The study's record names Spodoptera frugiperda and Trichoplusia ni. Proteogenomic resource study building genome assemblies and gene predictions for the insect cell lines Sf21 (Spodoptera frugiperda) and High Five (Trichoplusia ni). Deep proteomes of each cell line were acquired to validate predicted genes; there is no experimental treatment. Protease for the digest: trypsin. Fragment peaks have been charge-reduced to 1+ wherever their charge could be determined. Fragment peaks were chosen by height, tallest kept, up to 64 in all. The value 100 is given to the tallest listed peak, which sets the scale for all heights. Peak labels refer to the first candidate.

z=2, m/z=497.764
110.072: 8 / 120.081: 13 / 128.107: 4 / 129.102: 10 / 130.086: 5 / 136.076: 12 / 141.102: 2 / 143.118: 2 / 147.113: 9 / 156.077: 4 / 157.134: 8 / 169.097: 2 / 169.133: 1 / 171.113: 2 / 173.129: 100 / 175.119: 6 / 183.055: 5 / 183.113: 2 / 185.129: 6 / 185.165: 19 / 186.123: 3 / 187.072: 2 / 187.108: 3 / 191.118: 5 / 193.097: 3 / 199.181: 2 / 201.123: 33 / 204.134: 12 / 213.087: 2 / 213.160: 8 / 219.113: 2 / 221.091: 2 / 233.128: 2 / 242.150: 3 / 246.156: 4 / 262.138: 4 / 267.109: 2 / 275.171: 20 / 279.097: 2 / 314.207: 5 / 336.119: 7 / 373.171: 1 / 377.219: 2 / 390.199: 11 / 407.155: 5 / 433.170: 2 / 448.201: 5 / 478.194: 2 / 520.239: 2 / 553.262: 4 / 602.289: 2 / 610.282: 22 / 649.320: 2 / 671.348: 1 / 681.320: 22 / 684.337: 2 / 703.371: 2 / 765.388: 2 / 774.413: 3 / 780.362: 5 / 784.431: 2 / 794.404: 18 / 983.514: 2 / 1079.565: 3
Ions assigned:
  147.113 y1 +K
  204.134 y2 +G
  275.171 y3 +A
  390.199 y4 +D
  553.262 y5 +Y
  610.282 y6 +G
  681.320 y7 +A
  794.404 y8 +L
  201.123 b2 +SI
  314.207 b3 +L
  129.102 y1-H2O
  130.086 y1-NH3
  186.123 y2-H2O
  187.108 y2-NH3
  373.171 y4-NH3
  183.113 b2-H2O
  173.129 a2
  157.134 internal-LA-CO
  185.129 internal-LA
  187.072 internal-DA
  193.097 internal-GY-CO
  221.091 internal-GY
  242.150 internal-LAG
  279.097 internal-YD
  336.119 internal-GYD
  407.155 internal-AGYD
  136.076 imm Y
Candidates: {"SILAGYDAGK": "99%"}
Modified residues: none | Calculated mass: 993.5131 Da | Share of listed intensity explained: 71% | Cleavages seen: 8 of 9 | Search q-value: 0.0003 | Order not fixed by the main ion series: S1-I2